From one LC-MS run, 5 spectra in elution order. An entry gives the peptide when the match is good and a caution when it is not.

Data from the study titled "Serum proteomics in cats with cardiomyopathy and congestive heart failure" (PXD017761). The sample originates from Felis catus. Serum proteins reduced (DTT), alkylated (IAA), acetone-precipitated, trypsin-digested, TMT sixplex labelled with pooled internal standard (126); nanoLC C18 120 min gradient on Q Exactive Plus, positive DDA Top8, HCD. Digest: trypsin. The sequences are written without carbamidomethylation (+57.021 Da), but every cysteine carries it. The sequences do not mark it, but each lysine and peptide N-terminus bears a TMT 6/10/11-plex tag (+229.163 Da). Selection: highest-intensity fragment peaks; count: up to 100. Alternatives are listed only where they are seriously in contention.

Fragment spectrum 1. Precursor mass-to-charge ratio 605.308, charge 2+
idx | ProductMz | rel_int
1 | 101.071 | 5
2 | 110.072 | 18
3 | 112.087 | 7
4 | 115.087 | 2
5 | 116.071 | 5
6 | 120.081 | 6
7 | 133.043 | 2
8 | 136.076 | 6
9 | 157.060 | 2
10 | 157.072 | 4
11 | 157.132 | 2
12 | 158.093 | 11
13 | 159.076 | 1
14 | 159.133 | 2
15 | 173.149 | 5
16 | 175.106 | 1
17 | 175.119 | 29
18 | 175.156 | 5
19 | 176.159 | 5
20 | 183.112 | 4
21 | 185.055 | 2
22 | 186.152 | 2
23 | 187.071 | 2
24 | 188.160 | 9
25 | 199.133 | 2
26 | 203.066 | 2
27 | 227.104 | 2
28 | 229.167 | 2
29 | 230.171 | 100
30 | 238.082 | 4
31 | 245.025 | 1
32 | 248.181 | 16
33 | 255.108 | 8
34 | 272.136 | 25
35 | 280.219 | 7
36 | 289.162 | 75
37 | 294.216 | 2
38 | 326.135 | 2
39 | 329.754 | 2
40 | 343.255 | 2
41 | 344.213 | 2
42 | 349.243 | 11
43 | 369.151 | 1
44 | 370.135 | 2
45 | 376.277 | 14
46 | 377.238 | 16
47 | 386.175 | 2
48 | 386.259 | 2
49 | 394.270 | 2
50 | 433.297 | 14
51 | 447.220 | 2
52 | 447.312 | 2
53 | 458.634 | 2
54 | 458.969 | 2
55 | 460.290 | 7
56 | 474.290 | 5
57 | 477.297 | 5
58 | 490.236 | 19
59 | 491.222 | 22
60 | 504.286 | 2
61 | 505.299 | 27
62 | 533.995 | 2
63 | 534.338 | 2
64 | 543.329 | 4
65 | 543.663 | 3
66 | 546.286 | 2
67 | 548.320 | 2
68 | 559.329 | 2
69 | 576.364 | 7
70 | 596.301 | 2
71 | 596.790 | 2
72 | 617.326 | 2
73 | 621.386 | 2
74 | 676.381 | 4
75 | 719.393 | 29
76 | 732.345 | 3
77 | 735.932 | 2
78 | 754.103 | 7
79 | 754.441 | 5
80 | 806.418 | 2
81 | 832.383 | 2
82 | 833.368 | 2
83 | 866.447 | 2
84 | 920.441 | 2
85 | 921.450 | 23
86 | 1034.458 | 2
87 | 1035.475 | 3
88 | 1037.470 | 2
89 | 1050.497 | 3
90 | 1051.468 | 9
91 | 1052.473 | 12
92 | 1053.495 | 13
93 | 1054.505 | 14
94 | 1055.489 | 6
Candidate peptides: unknown

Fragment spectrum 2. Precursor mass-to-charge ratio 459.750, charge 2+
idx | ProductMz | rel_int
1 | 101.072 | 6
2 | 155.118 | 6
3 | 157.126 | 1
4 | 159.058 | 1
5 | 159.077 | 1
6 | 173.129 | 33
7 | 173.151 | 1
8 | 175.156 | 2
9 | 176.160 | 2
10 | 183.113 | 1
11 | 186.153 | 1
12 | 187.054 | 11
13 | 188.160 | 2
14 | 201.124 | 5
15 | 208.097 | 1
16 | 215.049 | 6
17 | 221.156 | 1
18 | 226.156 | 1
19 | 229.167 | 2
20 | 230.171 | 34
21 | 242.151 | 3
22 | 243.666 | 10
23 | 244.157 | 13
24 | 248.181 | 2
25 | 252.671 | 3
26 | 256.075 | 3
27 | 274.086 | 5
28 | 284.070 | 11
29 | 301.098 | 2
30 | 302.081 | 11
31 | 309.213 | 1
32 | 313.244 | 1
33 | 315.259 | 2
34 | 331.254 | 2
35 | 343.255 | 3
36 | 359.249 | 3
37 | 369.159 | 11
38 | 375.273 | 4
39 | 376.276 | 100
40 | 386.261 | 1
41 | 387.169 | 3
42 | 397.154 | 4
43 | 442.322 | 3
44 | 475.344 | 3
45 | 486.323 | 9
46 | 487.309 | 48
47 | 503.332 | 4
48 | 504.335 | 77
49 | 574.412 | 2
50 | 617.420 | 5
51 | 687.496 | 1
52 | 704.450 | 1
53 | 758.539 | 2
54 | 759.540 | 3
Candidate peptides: no peptide assigned

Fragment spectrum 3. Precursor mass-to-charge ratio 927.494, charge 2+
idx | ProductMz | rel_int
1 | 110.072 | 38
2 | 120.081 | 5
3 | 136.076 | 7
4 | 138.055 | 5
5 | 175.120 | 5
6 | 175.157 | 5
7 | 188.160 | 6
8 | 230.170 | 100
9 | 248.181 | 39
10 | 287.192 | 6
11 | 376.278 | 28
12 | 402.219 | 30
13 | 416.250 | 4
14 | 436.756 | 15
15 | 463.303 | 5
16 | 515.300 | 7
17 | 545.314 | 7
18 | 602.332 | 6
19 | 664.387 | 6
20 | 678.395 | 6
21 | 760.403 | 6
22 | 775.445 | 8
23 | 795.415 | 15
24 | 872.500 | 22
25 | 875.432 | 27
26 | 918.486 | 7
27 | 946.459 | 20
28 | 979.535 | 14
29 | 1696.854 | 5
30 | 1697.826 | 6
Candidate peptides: no confident match

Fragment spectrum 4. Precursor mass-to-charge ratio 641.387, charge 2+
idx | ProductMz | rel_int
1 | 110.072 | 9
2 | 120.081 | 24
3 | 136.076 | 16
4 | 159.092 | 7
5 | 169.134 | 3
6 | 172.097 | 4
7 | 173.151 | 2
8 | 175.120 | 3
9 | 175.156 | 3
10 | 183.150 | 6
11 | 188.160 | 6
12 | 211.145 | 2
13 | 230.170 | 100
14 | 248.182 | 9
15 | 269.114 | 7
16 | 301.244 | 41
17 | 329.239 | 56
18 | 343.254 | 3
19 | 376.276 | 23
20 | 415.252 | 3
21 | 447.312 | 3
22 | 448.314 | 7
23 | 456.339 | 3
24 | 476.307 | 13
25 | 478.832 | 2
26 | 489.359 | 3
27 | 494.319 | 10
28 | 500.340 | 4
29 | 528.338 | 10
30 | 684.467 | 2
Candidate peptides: none found

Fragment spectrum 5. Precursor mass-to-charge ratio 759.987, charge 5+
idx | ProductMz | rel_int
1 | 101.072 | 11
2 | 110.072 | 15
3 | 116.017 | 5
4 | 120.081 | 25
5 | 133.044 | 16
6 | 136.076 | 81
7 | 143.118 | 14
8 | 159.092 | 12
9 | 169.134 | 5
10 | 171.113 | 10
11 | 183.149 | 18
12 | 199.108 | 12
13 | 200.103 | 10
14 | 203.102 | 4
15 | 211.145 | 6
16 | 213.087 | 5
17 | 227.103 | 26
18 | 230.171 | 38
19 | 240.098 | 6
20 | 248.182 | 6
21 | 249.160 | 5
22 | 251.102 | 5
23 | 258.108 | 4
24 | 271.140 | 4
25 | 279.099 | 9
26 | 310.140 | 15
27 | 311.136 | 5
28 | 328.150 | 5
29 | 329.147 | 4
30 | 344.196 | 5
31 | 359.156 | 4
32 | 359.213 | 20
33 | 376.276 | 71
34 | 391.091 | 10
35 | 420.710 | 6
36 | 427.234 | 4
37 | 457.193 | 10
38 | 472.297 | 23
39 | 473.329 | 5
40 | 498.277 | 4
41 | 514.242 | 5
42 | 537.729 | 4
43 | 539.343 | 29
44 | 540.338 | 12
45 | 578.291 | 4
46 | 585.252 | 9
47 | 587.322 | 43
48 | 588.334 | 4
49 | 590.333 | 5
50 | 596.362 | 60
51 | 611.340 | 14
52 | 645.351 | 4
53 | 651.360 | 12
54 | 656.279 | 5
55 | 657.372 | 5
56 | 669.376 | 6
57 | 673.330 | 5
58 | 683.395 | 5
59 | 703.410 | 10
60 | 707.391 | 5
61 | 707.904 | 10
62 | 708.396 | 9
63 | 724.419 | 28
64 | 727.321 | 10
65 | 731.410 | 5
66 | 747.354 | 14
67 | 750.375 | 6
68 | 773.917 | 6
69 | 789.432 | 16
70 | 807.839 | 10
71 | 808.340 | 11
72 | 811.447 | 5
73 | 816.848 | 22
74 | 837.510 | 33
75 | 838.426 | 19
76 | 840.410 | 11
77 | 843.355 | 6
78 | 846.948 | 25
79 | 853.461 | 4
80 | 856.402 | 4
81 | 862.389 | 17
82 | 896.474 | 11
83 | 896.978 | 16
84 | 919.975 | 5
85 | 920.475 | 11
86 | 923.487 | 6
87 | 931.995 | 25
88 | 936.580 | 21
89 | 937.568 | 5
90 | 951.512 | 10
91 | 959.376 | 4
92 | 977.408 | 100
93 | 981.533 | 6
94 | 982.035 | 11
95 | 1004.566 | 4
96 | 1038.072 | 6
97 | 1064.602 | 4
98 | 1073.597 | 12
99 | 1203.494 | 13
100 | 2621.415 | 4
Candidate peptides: unassigned